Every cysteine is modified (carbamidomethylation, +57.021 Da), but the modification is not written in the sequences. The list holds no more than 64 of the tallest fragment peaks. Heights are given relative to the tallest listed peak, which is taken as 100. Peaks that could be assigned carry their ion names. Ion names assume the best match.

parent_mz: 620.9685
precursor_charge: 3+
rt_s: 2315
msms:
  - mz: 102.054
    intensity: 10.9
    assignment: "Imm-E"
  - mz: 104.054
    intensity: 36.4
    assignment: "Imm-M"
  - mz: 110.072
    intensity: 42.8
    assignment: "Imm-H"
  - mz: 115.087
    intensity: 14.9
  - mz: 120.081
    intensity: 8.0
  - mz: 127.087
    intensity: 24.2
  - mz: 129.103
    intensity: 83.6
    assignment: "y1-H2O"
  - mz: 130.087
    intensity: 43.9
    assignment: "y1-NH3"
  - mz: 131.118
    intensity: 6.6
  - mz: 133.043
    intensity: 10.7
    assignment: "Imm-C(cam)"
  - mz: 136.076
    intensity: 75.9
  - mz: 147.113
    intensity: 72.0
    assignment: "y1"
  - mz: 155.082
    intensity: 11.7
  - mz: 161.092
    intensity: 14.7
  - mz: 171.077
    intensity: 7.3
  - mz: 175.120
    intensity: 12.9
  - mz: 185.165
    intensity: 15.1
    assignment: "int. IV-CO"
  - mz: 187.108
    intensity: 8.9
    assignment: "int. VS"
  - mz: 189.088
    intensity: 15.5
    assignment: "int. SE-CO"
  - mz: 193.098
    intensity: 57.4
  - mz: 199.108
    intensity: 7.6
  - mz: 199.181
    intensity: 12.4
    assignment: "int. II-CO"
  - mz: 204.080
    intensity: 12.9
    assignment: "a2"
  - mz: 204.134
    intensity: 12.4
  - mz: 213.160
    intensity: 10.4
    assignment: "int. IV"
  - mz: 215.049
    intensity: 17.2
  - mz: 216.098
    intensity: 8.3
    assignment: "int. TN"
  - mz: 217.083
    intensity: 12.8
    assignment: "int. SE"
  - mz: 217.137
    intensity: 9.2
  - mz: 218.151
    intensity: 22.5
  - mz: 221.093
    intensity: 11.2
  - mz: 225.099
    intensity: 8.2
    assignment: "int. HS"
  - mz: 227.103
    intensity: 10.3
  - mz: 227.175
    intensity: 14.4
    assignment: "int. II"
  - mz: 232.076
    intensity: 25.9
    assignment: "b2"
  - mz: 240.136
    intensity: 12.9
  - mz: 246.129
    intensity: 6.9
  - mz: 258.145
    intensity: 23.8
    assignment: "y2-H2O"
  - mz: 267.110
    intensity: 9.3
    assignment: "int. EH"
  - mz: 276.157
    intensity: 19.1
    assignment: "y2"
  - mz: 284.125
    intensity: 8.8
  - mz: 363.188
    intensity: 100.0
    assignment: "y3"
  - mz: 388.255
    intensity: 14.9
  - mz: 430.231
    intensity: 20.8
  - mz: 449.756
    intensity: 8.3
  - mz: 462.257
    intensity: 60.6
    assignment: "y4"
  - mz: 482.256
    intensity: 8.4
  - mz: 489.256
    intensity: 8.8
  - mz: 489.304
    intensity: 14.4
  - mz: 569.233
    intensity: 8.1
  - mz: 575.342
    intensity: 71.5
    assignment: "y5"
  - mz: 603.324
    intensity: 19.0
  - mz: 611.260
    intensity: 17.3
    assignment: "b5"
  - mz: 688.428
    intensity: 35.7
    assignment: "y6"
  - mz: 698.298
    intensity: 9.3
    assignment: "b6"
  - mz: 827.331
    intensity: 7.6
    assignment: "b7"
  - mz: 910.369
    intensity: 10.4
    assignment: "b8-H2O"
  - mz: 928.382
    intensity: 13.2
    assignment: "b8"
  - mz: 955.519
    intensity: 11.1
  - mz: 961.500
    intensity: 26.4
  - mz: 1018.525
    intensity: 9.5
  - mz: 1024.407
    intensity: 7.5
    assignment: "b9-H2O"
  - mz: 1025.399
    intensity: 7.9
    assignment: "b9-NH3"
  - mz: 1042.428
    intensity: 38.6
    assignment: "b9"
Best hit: ACLEHSETNMIIVSEK, probability 99%
Mass error: +4.3 ppm
Explained intensity: 64%
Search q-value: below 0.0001
Observed mass: 1859.884 Da
Probably mixed in: GYGPEM(+15.99)VTGLAK (2+, m/z 619.81): 218.151 = y2 | 221.093 = b2 | 388.255 = y4 | 489.304 = y5 | 961.500 = y9 | 1018.525 = y10

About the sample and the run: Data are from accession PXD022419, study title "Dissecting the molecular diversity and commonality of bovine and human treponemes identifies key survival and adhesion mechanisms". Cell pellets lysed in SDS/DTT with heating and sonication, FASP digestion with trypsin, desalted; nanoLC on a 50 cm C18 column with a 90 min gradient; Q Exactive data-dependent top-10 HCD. Digest: trypsin. Spectra from Q Exactive.